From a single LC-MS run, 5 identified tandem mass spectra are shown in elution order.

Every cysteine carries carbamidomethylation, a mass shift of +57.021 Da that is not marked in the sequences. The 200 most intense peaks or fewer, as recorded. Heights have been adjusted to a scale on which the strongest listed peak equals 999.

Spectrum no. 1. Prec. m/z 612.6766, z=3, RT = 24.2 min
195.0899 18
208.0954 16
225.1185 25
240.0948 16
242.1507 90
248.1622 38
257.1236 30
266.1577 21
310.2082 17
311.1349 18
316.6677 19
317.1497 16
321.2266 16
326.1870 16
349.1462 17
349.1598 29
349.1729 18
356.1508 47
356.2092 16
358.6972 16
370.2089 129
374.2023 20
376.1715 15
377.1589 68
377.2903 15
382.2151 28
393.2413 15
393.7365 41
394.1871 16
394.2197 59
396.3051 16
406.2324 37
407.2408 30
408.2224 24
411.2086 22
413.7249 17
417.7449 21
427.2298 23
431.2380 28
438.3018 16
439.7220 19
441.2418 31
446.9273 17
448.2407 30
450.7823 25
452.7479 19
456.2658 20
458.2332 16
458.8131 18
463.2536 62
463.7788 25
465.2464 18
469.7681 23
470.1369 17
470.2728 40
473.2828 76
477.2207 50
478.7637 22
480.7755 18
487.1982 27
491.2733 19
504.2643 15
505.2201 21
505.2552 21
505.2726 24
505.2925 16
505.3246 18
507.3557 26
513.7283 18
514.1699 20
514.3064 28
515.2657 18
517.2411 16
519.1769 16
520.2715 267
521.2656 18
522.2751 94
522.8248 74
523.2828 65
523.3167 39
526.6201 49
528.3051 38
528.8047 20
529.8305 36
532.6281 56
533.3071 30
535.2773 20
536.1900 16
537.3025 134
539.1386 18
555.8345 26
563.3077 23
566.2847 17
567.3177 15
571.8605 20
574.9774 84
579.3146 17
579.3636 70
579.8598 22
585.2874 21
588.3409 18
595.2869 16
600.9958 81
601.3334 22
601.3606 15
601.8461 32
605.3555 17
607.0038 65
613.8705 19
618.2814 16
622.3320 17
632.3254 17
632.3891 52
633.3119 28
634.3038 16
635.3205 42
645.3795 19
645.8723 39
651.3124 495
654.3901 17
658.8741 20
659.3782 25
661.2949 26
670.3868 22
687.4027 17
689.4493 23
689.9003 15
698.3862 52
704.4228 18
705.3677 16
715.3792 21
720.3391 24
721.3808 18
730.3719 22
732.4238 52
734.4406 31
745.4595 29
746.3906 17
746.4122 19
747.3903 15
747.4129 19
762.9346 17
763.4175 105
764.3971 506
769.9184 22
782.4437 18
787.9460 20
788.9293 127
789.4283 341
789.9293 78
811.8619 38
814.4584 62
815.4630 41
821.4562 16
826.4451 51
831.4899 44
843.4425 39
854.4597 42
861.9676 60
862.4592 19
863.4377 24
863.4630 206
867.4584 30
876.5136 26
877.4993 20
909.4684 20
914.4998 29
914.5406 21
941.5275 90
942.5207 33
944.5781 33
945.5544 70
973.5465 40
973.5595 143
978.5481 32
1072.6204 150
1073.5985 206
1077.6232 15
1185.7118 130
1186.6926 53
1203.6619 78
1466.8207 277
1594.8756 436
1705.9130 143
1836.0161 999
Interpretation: LQQAGHKPIVLMGGGTTK [confident, 99%]
Modified residues: none
Molecular formula: C80H138N24O23S
Monoisotopic mass: 1835.0087 Da
Mass error: -0.4 ppm
Species: Caulobacter vibrioides
Measured neutral mass: 1835.008 Da
Residues whose order the peaks leave open: G5-H6, P8-I9, G15-T16, T17-K18
Fragment matches:
mz,ion
248.1622,y2
406.2324,y4
463.2536,y5
520.2715,y6
651.3124,y7
764.3971,y8
863.4630,y9
1073.5985,y11
537.3025,y11 2+
601.3606,y12 2+
698.3862,y14 2+
1466.8207,y15
1594.8756,y16
861.9676,y17 2+
242.1507,b2
370.2089,b3
441.2418,b4
635.3205,b6
763.4175,b7
382.2151,b7 2+
973.5595,b9
1072.6204,b10
1185.7118,b11
658.8741,b12 2+
687.4027,b13 2+
633.3119,y7-H2O
317.1497,y7-H2O 2+
788.9293,y16-H2O 2+
789.4283,y16-NH3 2+
1705.9130,y17-NH3
746.3906,b7-NH3
843.4425,b8-NH3
478.7637,b9-NH3 2+
528.3051,b10-NH3 2+
607.0038,precursor-NH3 3+
1836.0161,precursor
257.1236,internal-QQ
394.2197,internal-AGHK
528.8047,b10-NH3 2+ iso1
659.3782,b12 2+ iso1
747.3903,b7-NH3 iso1
789.9293,y16-NH3 2+ iso1

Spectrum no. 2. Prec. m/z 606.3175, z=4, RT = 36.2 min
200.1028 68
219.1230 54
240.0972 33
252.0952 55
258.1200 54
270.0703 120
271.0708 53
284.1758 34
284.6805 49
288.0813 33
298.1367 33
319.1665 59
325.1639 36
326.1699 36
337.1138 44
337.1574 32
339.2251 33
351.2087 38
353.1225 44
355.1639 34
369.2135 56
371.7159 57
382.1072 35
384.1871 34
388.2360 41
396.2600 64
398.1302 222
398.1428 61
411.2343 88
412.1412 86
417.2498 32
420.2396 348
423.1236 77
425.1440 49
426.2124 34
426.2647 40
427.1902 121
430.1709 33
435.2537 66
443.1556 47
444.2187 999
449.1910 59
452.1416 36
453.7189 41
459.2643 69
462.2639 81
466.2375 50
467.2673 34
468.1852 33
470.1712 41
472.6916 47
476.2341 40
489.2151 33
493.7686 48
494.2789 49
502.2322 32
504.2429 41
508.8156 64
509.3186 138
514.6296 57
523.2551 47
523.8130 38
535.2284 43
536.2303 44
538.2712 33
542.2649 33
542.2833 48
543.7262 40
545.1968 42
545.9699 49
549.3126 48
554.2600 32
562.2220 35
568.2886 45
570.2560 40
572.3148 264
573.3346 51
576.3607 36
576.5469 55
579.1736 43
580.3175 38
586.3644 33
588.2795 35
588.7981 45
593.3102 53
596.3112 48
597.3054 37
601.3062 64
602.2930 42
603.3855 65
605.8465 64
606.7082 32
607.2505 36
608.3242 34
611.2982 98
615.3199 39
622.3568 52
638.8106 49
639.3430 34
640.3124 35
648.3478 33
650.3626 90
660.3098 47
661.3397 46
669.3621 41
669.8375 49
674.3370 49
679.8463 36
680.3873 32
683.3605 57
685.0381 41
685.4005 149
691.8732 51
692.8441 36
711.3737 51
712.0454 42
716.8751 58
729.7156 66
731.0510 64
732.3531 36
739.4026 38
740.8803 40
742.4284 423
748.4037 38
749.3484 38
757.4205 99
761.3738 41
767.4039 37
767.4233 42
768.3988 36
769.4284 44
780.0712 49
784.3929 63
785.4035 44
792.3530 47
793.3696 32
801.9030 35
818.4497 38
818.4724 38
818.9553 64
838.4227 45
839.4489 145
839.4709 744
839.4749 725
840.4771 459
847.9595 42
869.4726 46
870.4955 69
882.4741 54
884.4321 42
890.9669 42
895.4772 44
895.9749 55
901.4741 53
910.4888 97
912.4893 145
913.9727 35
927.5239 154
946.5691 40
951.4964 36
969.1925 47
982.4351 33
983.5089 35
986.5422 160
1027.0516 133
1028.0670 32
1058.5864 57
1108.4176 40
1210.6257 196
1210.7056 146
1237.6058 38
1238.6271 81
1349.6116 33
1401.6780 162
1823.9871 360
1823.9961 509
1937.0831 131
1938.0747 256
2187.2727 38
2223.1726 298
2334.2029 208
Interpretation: AQGNDLSTPRPDLAFPGLKPGDR [confident, 99%]
Modified residues: none
Molecular formula: C105H168N32O34
Monoisotopic mass: 2421.2401 Da
Mass error: +0.3 ppm
Species: Caulobacter vibrioides
Measured neutral mass: 2421.241 Da
Residues whose order the peaks leave open: A1-Q2, G3-D5, S7-T8, P9-R10, P11-A14, P20-R23
Fragment matches:
mz,ion
444.2187,y4
572.3148,y5
685.4005,y6
742.4284,y7
371.7159,y7 2+
839.4749,y8
420.2396,y8 2+
986.5422,y9
493.7686,y9 2+
691.8732,y13 2+
818.4497,y15 2+
545.9699,y15 3+
1823.9871,y17
912.4893,y17 2+
1937.0831,y18
2223.1726,y21
200.1028,b2
426.2124,y4-H2O
427.1902,y4-NH3
411.2343,y8-H2O 2+
683.3605,y13-NH3 2+
2334.2029,y22-NH3
240.0972,b3-NH3
468.1852,b5-H2O
674.3370,b13-H2O 2+
326.1699,internal-PDL
396.2600,internal-PGLK
466.2375,internal-PRPD
650.3626,internal-PRPDLA
818.9553,y15 2+ iso1
840.4771,y8 iso1
1938.0747,y18 iso1

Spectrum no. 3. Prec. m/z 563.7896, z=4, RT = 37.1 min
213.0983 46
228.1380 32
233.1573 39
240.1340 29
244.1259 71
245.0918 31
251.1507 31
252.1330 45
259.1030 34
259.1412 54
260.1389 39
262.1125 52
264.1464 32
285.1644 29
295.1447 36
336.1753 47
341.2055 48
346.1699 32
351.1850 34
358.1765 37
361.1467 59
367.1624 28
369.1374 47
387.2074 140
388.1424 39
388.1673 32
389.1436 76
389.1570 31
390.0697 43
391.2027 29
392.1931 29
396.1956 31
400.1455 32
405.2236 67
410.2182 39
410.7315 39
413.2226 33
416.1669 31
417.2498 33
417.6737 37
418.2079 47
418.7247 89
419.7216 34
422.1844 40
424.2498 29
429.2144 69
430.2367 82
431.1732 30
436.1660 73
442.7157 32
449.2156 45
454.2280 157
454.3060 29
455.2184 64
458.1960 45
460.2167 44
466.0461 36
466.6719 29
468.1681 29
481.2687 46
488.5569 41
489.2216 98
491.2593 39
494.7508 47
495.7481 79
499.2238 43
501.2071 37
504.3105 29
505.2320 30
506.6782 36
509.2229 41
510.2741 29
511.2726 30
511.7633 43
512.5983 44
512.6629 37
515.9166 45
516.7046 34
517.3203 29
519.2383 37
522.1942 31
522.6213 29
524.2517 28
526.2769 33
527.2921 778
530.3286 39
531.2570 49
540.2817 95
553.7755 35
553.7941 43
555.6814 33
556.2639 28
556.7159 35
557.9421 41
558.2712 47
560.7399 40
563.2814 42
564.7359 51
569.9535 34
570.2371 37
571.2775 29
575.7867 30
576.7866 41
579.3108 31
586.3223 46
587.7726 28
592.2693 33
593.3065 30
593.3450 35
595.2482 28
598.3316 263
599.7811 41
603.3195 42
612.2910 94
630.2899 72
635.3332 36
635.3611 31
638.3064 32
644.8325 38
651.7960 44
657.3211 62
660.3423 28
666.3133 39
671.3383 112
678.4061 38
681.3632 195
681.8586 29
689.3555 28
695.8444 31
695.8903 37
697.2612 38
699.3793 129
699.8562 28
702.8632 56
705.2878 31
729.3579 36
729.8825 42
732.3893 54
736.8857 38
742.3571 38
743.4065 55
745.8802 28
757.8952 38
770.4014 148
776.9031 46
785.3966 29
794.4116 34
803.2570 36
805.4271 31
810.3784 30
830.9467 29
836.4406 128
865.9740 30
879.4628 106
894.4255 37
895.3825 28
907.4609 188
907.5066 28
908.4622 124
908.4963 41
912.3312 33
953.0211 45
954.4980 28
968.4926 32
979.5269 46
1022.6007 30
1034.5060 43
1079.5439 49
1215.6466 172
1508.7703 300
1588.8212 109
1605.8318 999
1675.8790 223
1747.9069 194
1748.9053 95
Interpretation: FNSGVAAPFFGHLAHTAPGPTR [confident, 99%]
Modified residues: none
Molecular formula: C104H150N30O27
Monoisotopic mass: 2251.1287 Da
Mass error: +0.3 ppm
Species: Caulobacter vibrioides
Measured neutral mass: 2251.129 Da
Residues whose order the peaks leave open: F1-S3, G4-V5, F10-G11, H12-L13, G19-R22
Fragment matches:
mz,ion
430.2367,y4
527.2921,y5
264.1464,y5 2+
598.3316,y6
699.3793,y7
836.4406,y8
418.7247,y8 2+
907.4609,y9
579.3108,y11 2+
681.3632,y13 2+
1508.7703,y14
1605.8318,y15
1747.9069,y17
635.3332,y19 3+
505.2320,b5
259.1412,y2-NH3
413.2226,y4-NH3
510.2741,y5-NH3
745.8802,y14-H2O 2+
1588.8212,y15-NH3
794.4116,y15-H2O 2+
245.0918,b2-NH3
388.1673,b4-H2O
389.1436,b4-NH3
558.2712,b6-H2O
630.2899,b7-NH3
699.8562,b14-H2O 2+
240.1340,internal-AAP
251.1507,internal-HL
252.1330,internal-PGP
259.1030,internal-NSG
295.1447,internal-FF
449.2156,internal-PFFG
489.2216,internal-FFGH
681.8586,y13 2+ iso1
908.4622,y9 iso1
1748.9053,y17 iso1

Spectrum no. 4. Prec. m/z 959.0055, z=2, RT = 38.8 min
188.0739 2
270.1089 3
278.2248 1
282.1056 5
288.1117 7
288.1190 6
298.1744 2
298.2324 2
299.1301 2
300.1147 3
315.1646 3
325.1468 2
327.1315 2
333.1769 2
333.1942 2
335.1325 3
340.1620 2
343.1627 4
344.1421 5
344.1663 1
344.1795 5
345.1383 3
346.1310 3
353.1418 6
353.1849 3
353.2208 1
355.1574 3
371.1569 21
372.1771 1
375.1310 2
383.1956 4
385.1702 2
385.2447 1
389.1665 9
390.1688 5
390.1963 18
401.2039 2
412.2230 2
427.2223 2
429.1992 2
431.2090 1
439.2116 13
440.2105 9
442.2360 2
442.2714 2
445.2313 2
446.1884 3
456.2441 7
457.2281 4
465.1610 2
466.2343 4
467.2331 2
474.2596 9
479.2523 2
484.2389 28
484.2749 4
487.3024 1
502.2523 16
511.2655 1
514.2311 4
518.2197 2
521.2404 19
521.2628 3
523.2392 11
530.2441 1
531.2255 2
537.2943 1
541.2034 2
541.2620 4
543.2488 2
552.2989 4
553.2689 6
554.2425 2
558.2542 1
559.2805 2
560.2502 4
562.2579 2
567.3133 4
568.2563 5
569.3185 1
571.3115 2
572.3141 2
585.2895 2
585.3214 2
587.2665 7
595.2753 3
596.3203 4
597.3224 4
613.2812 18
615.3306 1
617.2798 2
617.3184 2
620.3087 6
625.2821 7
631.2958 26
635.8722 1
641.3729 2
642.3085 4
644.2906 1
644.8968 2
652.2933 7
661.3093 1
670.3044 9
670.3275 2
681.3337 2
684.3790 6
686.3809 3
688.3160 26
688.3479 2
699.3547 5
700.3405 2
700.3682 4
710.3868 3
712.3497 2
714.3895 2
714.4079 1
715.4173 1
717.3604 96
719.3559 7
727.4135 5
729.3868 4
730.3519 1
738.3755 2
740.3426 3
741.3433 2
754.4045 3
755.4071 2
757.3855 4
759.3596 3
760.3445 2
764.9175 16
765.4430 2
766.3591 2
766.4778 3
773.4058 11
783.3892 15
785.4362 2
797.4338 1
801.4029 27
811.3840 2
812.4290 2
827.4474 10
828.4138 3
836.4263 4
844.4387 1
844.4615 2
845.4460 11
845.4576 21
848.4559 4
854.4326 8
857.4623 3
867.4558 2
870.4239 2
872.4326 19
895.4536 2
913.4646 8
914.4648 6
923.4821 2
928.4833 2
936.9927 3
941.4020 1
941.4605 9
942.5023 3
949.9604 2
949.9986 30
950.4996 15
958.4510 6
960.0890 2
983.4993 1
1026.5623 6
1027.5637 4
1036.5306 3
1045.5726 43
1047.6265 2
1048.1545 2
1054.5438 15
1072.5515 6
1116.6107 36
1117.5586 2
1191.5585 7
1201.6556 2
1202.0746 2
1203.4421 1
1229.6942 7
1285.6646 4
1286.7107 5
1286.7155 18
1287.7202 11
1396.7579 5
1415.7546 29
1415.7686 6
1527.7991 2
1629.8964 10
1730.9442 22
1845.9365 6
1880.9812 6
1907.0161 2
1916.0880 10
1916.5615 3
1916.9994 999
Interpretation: ADTTLEGLASLKPVMGEGK [confident, 99%]
Modified residues: none
Molecular formula: C82H141N21O29S
Monoisotopic mass: 1915.9925 Da
Mass error: +2.1 ppm
Species: Caulobacter vibrioides
Measured neutral mass: 1915.996 Da
Residues whose order the peaks leave open: S10-L11, E17-K19
Fragment matches:
mz,ion
333.1769,y3
390.1963,y4
521.2404,y5
620.3087,y6
717.3604,y7
845.4576,y8
1045.5726,y10
1116.6107,y11
1229.6942,y12
1286.7155,y13
1415.7546,y14
764.9175,y15 2+
1629.8964,y16
1730.9442,y17
923.4821,y18 2+
288.1190,b3
389.1665,b4
502.2523,b5
631.2958,b6
688.3160,b7
801.4029,b8
872.4326,b9
1072.5515,b11
1396.7579,b14
1527.7991,b15
315.1646,y3-H2O
699.3547,y7-H2O
700.3405,y7-NH3
827.4474,y8-H2O
857.4623,y17-NH3 2+
270.1089,b3-H2O
371.1569,b4-H2O
484.2389,b5-H2O
613.2812,b6-H2O
670.3044,b7-H2O
783.3892,b8-H2O
854.4326,b9-H2O
941.4605,b10-H2O
1054.5438,b11-H2O
474.2596,a5
773.4058,a8
844.4387,a9
949.9986,precursor-H2O 2+
1916.9994,precursor
344.1795,internal-TLE
375.1310,internal-MGEG
385.2447,internal-LASL
401.2039,internal-TLEG
445.2313,internal-TTLE
514.2311,internal-PVMGE
390.1688,b4 iso1
950.4996,precursor-H2O 2+ iso1
1287.7202,y13 iso1

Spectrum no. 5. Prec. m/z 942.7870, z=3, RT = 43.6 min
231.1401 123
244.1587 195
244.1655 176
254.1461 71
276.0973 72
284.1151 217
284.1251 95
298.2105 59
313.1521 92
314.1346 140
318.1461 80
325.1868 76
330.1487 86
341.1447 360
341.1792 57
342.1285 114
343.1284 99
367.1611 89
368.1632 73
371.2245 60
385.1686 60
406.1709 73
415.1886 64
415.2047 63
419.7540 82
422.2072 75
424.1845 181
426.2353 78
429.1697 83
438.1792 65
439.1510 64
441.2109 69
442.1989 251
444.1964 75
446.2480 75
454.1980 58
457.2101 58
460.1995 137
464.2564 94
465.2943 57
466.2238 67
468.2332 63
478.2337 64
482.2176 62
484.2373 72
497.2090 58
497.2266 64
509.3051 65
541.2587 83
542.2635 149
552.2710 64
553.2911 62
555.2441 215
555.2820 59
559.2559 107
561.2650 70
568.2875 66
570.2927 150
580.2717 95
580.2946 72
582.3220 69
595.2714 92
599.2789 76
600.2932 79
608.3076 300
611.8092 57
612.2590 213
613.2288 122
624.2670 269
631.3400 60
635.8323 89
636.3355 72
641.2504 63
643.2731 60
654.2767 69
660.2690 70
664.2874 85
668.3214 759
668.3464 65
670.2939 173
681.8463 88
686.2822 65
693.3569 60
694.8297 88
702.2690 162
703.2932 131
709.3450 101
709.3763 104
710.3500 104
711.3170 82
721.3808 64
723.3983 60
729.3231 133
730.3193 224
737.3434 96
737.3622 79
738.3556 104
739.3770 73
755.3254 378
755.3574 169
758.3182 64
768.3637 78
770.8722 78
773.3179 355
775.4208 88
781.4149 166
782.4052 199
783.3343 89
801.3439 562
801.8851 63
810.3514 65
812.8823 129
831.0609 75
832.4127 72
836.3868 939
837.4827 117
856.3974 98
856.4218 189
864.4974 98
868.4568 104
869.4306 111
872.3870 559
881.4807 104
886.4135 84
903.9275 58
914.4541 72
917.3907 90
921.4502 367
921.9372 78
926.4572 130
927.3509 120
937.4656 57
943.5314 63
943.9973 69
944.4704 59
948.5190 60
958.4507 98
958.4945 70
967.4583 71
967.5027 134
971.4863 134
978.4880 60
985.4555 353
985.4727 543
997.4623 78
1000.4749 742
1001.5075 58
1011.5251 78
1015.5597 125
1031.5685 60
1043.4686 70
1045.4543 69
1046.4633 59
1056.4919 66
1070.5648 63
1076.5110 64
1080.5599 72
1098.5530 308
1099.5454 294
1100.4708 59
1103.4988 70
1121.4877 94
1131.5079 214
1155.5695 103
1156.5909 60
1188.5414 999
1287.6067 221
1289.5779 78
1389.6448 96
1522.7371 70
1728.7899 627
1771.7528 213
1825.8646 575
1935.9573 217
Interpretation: VMSPEDAAALIGPGETVGMSGFTGSGYPK [confident, 99%]
Modified residues: none
Molecular formula: C123H192N30O42S2
Monoisotopic mass: 2825.3252 Da
Mass error: +4.9 ppm
Species: Caulobacter vibrioides
Measured neutral mass: 2825.339 Da
Residues whose order the peaks leave open: V1-S3, E5-A7, P13-E15, S20-G21, G24-S25, G26-Y27, P28-K29
Fragment matches:
mz,ion
244.1655,y2
464.2564,y4
608.3076,y6
709.3450,y7
856.4218,y8
1000.4749,y10
1131.5079,y11
1188.5414,y12
1287.6067,y13
694.8297,y14 2+
836.3868,y17 2+
1728.7899,y18
921.4502,y19 2+
318.1461,b3
415.2047,b4
730.3193,b7
801.3439,b8
872.3870,b9
985.4727,b10
1098.5530,b11
1155.5695,b12
856.3974,y18-NH3 2+
641.2504,b6-H2O
783.3343,b8-H2O
967.4583,b10-H2O
1080.5599,b11-H2O
284.1251,internal-PGE
298.2105,internal-ALI
314.1346,internal-SPE
325.1868,internal-IGPG
341.1447,internal-GPGE
342.1285,internal-PED
484.2373,internal-PGETV
541.2587,internal-PGETVG
555.2441,internal-PEDAAA

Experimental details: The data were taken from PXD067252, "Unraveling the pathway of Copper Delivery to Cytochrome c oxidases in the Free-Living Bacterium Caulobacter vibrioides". The sample was obtained from Caulobacter vibrioides NA1000. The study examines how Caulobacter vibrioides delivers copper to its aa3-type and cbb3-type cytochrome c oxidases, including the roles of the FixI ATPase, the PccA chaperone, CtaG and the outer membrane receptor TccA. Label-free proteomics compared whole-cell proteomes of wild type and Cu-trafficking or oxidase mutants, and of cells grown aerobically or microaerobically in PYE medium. Recorded for this sample: strain: NA1000; material: whole cells. enzyme=trypsin. Mass spectrometer: timsTOF Pro.